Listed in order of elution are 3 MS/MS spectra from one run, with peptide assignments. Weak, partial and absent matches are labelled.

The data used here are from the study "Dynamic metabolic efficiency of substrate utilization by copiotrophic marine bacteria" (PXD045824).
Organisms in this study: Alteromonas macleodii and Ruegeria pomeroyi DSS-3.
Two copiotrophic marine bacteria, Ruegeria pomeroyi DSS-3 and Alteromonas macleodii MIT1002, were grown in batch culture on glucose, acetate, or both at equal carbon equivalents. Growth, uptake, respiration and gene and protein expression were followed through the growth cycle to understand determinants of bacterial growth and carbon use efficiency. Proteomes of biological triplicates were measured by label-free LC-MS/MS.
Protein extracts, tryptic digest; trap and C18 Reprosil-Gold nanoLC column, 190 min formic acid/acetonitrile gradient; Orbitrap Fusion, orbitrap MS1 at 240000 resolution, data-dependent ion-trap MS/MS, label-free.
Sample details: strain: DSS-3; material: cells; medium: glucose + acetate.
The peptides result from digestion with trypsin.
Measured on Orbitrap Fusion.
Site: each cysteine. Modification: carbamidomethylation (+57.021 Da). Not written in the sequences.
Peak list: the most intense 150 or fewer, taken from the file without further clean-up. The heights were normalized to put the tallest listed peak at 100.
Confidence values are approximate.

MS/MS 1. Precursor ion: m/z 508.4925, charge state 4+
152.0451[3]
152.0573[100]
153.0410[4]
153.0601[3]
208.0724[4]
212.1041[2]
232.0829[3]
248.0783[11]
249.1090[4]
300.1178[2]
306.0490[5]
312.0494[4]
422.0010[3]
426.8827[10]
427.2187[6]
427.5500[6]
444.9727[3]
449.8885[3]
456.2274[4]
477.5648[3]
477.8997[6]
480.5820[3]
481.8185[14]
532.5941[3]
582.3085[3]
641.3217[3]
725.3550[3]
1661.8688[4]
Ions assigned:
249.1090 y(2)
582.3085 b(10)²⁺
426.8827 b(11)³⁺
725.3550 b(13)-NH3²⁺
427.2187 b(11)³⁺+i
427.5500 b(11)³⁺+2i
ID: ARRLQQASHDDSTQTSTE 60%

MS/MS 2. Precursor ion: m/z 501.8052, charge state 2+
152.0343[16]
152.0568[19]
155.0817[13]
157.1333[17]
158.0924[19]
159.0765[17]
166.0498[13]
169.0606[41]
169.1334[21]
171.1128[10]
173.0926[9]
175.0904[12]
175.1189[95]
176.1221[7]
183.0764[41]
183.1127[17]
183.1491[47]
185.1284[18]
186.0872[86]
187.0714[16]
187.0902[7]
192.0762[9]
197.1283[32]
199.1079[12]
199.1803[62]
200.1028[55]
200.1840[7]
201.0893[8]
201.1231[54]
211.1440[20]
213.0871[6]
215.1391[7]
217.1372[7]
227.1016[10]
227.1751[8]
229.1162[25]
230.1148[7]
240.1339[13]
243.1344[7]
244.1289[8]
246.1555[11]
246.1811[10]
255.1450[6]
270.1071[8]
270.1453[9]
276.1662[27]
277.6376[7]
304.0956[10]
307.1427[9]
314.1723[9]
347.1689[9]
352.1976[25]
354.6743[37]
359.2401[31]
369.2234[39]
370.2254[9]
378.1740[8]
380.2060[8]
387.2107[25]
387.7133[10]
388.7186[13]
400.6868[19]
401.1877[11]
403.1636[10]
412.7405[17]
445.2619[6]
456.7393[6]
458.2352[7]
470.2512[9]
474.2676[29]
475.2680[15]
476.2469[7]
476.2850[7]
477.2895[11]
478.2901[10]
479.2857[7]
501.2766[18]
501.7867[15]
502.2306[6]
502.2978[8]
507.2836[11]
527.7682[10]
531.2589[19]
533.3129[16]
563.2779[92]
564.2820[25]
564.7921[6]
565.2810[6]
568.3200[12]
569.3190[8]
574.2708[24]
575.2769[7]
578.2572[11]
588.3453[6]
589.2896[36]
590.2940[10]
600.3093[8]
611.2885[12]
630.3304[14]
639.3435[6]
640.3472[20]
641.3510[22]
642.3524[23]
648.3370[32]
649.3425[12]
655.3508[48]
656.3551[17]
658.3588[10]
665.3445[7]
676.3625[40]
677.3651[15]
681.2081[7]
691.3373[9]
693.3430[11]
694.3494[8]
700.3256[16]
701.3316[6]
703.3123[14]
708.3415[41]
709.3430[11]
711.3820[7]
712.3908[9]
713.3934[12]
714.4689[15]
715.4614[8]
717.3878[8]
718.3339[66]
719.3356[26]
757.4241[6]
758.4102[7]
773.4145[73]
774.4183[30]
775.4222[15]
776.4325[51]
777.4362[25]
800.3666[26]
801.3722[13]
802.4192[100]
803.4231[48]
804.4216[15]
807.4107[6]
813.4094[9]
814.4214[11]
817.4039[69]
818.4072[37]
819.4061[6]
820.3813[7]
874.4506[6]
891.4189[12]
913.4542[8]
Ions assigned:
246.1811 y(2)
476.2850 y(4)
533.3129 y(5)
648.3370 y(6)
776.4325 y(7)
388.7186 y(7)²⁺
445.2619 y(8)²⁺
227.1751 b(2)
658.3588 b(6)
757.4241 b(7)
630.3304 y(6)-H2O
380.2060 y(7)-NH3²⁺
640.3472 b(6)-H2O
199.1803 a(2)
200.1840 a(2)+i
649.3425 y(6)+i
777.4362 y(7)+i
ID: LIKDGMVVK 90%
Protein's organism: Ruegeria pomeroyi
Another precursor seems to contribute: GQVEDDLAR, 2+, precursor 501.75. Ions: y(1) 175.1189, b(2) 186.0872, y(2) 246.1555, y(3) 359.2401, y(4) 474.2676, y(5) 589.2896, y(6) 718.3339, y(7) 817.4039

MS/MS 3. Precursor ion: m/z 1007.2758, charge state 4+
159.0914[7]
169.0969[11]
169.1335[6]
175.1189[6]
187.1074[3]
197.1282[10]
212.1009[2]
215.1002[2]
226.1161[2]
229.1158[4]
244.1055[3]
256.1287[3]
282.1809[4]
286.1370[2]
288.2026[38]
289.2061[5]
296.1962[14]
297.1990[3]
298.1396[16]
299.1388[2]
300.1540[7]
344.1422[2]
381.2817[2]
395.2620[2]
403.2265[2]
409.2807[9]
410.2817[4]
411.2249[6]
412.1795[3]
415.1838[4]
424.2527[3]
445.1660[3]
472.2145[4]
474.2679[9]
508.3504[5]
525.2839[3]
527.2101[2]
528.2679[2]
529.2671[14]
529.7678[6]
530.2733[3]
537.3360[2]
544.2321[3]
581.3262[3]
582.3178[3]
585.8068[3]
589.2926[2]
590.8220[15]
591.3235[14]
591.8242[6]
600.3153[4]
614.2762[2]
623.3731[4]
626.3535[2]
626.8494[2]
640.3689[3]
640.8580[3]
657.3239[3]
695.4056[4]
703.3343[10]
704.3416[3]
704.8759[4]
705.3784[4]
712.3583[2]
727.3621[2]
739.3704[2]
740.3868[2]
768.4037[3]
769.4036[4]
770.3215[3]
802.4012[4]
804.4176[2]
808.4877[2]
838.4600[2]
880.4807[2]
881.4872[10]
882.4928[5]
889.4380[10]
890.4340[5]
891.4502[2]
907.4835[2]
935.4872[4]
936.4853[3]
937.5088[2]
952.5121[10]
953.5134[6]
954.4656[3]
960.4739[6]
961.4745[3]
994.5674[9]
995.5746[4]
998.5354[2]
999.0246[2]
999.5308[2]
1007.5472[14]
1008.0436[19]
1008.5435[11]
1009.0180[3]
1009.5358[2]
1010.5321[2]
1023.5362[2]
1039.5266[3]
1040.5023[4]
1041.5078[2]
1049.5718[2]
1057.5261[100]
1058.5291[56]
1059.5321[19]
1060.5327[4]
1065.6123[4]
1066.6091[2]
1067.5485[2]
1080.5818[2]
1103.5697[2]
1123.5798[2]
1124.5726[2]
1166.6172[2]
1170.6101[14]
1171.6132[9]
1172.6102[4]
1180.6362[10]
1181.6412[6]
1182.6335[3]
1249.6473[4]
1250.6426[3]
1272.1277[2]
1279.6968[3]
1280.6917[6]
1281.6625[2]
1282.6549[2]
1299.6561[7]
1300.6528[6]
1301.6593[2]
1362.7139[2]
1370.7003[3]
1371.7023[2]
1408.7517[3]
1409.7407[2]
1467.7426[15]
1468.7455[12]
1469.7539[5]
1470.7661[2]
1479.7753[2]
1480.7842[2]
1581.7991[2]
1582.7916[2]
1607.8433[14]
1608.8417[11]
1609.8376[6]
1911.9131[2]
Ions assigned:
175.1189 y(1)
288.2026 y(2)
403.2265 y(3)
474.2679 y(4)
589.2926 y(5)
703.3343 y(6)
802.4012 y(7)
889.4380 y(8)
960.4739 y(9)
1057.5261 y(10)
529.2671 y(10)²⁺
1170.6101 y(11)
585.8068 y(11)²⁺
1299.6561 y(12)
1370.7003 y(13)
1467.7426 y(14)
1581.7991 y(15)
1911.9131 y(18)
1280.6917 y(38)³⁺
244.1055 b(2)
472.2145 b(4)
600.3153 b(5)
768.4037 b(7)
881.4872 b(8)
994.5674 b(9)
1065.6123 b(10)
1180.6362 b(11)
590.8220 b(11)²⁺
1279.6968 b(12)
1408.7517 b(13)
704.8759 b(13)²⁺
1479.7753 b(14)
740.3868 b(14)²⁺
1607.8433 b(16)
804.4176 b(16)²⁺
1039.5266 y(10)-H2O
1040.5023 y(10)-NH3
1281.6625 y(12)-H2O
1103.5697 y(21)-NH3²⁺
582.3178 b(11)-NH3²⁺
1049.5718 b(21)-NH3²⁺
169.0969 internal PA
169.1335 internal PV-CO
187.1074 internal SV
197.1282 internal PV
212.1009 internal NP
215.1002 internal DV
226.1161 internal GAP
229.1158 internal LD
256.1287 internal PAS
282.1809 internal PAI
286.1370 internal GLD
296.1962 internal PVV
298.1396 internal PAE
300.1540 internal IAD
344.1422 internal DVE
395.2620 internal PAII
409.2807 internal PVVI
411.2249 internal PAEL
412.1795 internal NPAE
415.1838 internal ADVE
445.1660 internal DTNN
508.3504 internal PVVIV
581.3262 internal PAIIAD
623.3731 internal PVVIVD
159.0914 imm. W
289.2061 y(2)+i
297.1990 internal PVV+i
410.2817 internal PVVI+i
529.7678 y(10)²⁺+i
530.2733 y(10)²⁺+2i
591.3235 b(11)²⁺+i
591.8242 b(11)²⁺+2i
704.3416 y(6)+i
705.3784 b(13)²⁺+i
882.4928 b(8)+i
890.4340 y(8)+i
961.4745 y(9)+i
995.5746 b(9)+i
1041.5078 y(10)-NH3+i
1058.5291 y(10)+i
1059.5321 y(10)+2i
1060.5327 y(10)+3i
1066.6091 b(10)+i
1171.6132 y(11)+i
1172.6102 y(11)+2i
1181.6412 b(11)+i
1282.6549 y(12)-H2O+i
1300.6528 y(12)+i
1301.6593 y(12)+2i
1371.7023 y(13)+i
1468.7455 y(14)+i
1469.7539 y(14)+2i
1470.7661 y(14)+3i
1480.7842 b(14)+i
1582.7916 y(15)+i
1608.8417 b(16)+i
1609.8376 b(16)+2i
ID: WGLDKPAIIADVEAGAPVVIVDTNNPAELPASVNDADIR 99%
Protein's organism: Ruegeria pomeroyi